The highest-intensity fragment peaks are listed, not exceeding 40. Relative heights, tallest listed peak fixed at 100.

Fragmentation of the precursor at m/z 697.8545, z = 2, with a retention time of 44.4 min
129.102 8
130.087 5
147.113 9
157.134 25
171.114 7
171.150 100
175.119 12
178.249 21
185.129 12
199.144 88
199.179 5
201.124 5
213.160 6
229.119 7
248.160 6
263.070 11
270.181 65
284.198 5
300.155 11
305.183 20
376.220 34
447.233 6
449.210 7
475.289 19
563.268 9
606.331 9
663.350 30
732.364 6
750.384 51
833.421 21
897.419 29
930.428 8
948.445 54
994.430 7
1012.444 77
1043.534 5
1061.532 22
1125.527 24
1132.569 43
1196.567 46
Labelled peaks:
y1 147.113
y2 248.160
y3 305.183
y4 376.220
y5 475.289
y6 606.331
y7 663.350
y8 750.384
y9 897.419
y9(2+) 449.210
y10 1012.444
y11 1125.527
y11(2+) 563.268
y12 1196.567
b2 199.144
b3 270.181
b7 732.364
y1-H2O 129.102
y1-NH3 130.087
y9-CH4SO 833.421
y10-CH4SO 948.445
y10-H2O 994.430
y11-CH4SO 1061.532
y12-CH4SO 1132.569
a2 171.150
int(AL-CO) 157.134
int(VA) 171.114
int(AL) 185.129
int(LD-CO) 201.124
int(LD) 229.119
int(DM[+15.9949]) 263.070
int(VAL) 284.198
int(ALD) 300.155
Putative IDs:
1. VVALDM[+15.9949]SGMVAGTK (99%)
Elemental formula: C58H103N15O20S2; Calculated mass: 1393.6945 Da; Precursor error: -0.1 ppm; Matched intensity: 93%; Cleavages seen: 12 of 13; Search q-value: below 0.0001; Precursor neutral mass: 1393.694 Da; Residues whose order the peaks leave open: none

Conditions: Sample species: Moorella thermoacetica ATCC 39073. Conditions of this sample: strain: ATCC 39073. The protease used was trypsin. Fragmentation was carried out by HCD, with Orbitrap Fusion Lumos as the instrument.